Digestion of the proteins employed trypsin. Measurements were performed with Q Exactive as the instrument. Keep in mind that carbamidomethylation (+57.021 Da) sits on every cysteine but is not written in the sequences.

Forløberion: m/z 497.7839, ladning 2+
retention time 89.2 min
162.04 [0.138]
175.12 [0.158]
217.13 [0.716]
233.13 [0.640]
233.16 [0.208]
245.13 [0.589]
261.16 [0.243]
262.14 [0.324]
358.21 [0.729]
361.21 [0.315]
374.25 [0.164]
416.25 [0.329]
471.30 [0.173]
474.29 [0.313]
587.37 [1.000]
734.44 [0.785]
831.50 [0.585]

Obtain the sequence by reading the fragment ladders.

The neutral mass is 993.553 Da for the 2+ precursor at m/z 497.7839.

Reading from the C-terminal end, the y series starts at water plus a proton (19.018):
y2 262.14: +243.12 = a gap (could be D + K, or R + S, in either order)
y3 361.21: +99.07 = V
y4 474.29: +113.08 = L/I
y5 587.37: +113.08 = L/I
y6 734.44: +147.07 = F
y7 831.50: +97.06 = P
Subtract the last y ion from the whole peptide (MH+): 163.06 = Y

The steps fix YPFLLV<gap 243.12>, where a mass stands for residues that they leave open. Each L may be isoleucine.

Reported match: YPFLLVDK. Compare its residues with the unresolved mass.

DK accounts for the 243.12 gap (calc. 243.122).
Whole peptide: calculated 993.554 Da, measured 993.553.

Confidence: 99%
Assigned peaks:
262.14  y2+ +DK
361.21  y3+ +V
474.29  y4+ +L
587.37  y5+ +L
734.44  y6+ +F
831.50  y7+ +P
416.25  y7++
233.13  a2+
217.13  int(PF-CO)
233.16  int(FL-CO)
245.13  int(PF)
261.16  int(FL)
358.21  int(PFL)
374.25  int(FLL)
471.30  int(PFLL)